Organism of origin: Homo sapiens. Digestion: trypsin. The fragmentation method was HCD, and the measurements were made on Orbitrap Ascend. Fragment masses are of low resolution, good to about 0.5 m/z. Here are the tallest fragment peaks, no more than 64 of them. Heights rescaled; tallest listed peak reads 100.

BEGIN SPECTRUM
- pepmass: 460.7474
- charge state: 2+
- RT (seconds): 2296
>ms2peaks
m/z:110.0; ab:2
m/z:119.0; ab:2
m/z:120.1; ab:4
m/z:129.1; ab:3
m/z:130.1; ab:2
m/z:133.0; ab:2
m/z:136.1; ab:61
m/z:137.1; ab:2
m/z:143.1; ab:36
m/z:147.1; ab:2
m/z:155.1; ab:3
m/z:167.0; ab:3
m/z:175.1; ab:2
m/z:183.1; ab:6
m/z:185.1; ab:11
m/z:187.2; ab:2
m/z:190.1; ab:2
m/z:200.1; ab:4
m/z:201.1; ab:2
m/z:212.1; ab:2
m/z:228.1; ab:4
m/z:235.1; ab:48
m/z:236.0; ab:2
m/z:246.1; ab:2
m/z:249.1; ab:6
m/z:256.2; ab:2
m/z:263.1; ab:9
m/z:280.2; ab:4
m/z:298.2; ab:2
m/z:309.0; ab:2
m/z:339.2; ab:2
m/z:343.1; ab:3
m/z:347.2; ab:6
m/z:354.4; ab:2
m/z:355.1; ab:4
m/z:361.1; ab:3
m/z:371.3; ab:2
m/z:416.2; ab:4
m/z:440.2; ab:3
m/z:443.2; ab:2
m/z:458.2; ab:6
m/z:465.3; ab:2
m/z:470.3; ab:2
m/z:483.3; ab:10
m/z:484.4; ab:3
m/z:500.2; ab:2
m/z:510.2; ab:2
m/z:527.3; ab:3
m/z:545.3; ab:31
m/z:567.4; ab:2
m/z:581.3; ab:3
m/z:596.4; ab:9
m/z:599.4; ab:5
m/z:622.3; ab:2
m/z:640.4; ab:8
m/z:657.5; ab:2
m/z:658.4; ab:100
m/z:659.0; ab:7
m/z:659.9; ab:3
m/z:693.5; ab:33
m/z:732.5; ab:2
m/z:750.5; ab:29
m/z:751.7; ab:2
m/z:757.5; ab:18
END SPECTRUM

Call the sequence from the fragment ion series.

Precursor neutral mass is 919.480 Da (m/z 460.7474, charge state 2+).

y series, C-terminal end first, starting from the mass of water plus a proton (19.018):
y 185.1: +166.1 = a gap (residues unknown)
y 298.2: +113.1 = L/I
y 458.2: +160.0 = C(+57.02)
y 545.3: +87.1 = S
y 658.4: +113.1 = L/I
y 757.5: +99.1 = V
Last y ion to MH+: 163.0 = Y

So far the sequence reads YVLSC(+57.02)L[gap 166.1], with masses in place of the unread parts. L is written for L/I.

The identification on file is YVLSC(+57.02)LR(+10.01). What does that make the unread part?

166.1 = R(+10.01) (calculated 166.109)
The whole peptide comes to 919.482 Da, against 919.480 measured.

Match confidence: 99%
Ion assignments:
185.1 y1
235.1 a2
263.1 b2
298.2 y2
440.2 y3-H2O
458.2 y3
527.3 y4-H2O
545.3 y4
640.4 y5-H2O
658.4 y5
757.5 y6